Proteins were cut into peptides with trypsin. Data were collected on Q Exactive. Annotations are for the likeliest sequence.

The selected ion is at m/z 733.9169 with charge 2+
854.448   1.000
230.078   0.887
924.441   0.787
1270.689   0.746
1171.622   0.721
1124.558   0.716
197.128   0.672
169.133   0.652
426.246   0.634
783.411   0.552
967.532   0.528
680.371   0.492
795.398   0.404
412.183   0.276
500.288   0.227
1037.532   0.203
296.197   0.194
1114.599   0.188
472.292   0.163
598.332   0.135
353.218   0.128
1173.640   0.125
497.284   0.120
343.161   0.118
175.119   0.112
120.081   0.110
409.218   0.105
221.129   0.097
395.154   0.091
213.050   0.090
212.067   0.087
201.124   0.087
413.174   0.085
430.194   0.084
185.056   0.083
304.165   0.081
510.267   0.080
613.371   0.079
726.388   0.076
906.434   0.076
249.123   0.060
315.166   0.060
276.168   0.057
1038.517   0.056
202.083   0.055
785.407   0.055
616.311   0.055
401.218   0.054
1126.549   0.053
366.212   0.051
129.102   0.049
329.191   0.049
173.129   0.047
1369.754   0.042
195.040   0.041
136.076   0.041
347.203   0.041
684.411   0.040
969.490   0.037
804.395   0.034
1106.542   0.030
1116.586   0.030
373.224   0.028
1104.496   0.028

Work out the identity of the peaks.
m/z 175.119: y1
m/z 329.191: y3
m/z 426.246: y4
m/z 497.284: y5
m/z 598.332: y6
m/z 726.388: y7
m/z 783.411: y8
m/z 854.448: y9
m/z 967.532: y10
m/z 1114.599: y11
m/z 1171.622: y12
m/z 1270.689: y13
m/z 1369.754: y14
m/z 197.128: b2
m/z 296.197: b3
m/z 353.218: b4
m/z 500.288: b5
m/z 613.371: b6
m/z 684.411: b7
m/z 409.218: y4-17
m/z 169.133: a2
m/z 472.292: a5
m/z 304.165: internal-VGF
m/z 120.081: imm. F

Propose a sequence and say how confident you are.
PVVGFIAGQTAPPGR, probability 90%

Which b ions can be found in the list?
b2, b3, b4, b5, b6 and b7.

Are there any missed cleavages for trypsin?
No.

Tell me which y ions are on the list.
y1, y3, y4, y5, y6, y7, y8, y9, y10, y11, y12, y13 and y14.